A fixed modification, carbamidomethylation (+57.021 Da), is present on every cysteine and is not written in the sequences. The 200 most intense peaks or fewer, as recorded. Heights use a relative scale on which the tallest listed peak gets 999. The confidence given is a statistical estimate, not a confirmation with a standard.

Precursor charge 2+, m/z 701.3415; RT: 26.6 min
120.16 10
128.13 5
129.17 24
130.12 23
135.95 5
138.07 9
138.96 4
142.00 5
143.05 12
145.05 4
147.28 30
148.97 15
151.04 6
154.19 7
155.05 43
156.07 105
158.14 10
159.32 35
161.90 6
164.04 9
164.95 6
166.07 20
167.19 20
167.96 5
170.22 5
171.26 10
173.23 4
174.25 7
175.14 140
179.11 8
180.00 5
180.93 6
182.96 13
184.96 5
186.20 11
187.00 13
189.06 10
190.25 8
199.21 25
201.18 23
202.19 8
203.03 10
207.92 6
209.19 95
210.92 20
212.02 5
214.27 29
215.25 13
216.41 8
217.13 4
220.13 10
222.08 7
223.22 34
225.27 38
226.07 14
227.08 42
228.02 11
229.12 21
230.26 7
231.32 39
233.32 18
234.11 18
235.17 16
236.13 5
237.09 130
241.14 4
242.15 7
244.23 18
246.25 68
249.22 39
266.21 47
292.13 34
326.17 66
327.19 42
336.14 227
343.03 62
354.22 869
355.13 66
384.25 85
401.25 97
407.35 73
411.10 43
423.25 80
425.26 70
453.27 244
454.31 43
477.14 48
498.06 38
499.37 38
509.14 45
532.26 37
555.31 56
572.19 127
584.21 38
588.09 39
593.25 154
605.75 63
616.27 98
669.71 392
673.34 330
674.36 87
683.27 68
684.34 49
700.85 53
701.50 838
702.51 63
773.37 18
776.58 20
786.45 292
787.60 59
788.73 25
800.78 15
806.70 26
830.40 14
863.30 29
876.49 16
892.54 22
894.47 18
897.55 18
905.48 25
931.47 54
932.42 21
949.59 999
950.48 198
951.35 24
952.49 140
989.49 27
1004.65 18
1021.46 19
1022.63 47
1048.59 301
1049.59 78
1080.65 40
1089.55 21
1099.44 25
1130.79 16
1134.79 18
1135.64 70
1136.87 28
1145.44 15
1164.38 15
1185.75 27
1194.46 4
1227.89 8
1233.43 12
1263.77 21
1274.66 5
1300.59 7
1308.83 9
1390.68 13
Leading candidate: TDHVYITGNPER - 0.99
Mods: none
Chemical formula: C60H92N18O21
Error: +0.0 ppm
Matched intensity: 52%
Bonds covered: 8 of 11
Neutral mass: 1400.668 Da
Residues whose order the peaks leave open: T1-D2, G8-N9, P10-E11
Fragment annotation:
175.14	y1 +R
401.25	y3 +PE
572.19	y5 +GN
673.34	y6 +T
786.45	y7 +I
949.59	y8 +Y
1048.59	y9 +V
1185.75	y10 +H
593.25	y10^2
354.22	b3 +TDH
453.27	b4 +V
616.27	b5 +Y
384.25	y3-17
555.31	y5-17
931.47	y8-18
199.21	b2-18
336.14	b3-18
326.17	a3
425.26	a4
355.13	b3+i
454.31	b4+i
674.36	y6+i
787.60	y7+i
950.48	y8+i
1049.59	y9+i

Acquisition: This sample is of Mycolicibacterium smegmatis origin. Conditions of this sample: material: whole cells; medium: Middlebrook 7H9; time: mid-exponential phase (OD600 0.8); genotype: wild type. The digest was prepared with trypsin. The experiment used Orbitrap Fusion as its mass spectrometer. Fragments were measured at unit resolution, so match them within 0.5 m/z.